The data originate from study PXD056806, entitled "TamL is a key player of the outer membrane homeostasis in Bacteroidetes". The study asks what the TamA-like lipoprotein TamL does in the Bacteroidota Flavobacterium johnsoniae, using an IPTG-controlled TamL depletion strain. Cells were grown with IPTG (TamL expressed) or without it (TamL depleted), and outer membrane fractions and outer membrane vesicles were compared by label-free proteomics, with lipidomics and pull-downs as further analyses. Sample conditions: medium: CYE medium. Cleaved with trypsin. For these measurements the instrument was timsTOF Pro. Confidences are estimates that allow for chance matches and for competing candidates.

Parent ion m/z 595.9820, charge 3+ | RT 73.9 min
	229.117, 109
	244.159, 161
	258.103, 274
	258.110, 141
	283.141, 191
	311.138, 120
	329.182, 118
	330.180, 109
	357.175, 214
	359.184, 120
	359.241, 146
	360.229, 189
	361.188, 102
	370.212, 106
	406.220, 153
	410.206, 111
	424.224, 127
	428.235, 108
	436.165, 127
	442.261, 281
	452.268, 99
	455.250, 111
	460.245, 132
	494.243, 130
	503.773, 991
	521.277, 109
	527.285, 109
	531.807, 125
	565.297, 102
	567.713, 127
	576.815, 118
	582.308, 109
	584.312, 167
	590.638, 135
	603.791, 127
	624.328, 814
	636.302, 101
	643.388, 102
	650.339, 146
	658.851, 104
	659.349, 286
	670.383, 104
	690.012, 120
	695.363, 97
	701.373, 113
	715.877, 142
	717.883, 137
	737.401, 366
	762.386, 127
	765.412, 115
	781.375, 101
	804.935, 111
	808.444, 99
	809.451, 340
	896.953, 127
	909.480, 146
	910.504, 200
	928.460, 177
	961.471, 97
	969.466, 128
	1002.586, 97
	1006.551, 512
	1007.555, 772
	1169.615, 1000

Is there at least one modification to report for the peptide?
None.

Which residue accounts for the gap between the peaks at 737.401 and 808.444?
The two peaks differ by 71.043; this matches alanine (A), residue mass 71.037.

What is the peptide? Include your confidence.
GAEVLFYPTAIGWHPK
How sure: 99%

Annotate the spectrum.
258.110 → b3
329.182 → a4
357.175 → b4
360.229 → internal VLF
424.224 → internal LFY
455.250 → y8 2+
503.773 → y9 2+
521.277 → internal LFYP
624.328 → y5
650.339 → y11-NH3 2+
658.851 → y11 2+
737.401 → y6
762.386 → b7-H2O
808.444 → y7
909.480 → y8
1006.551 → y9
1169.615 → y10

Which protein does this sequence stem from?
N-carbamoylputrescine amidase (SAMN05444388_104168, A0A1M5MG52), residues 178 to 193 (other genes whose proteins hold it: 1).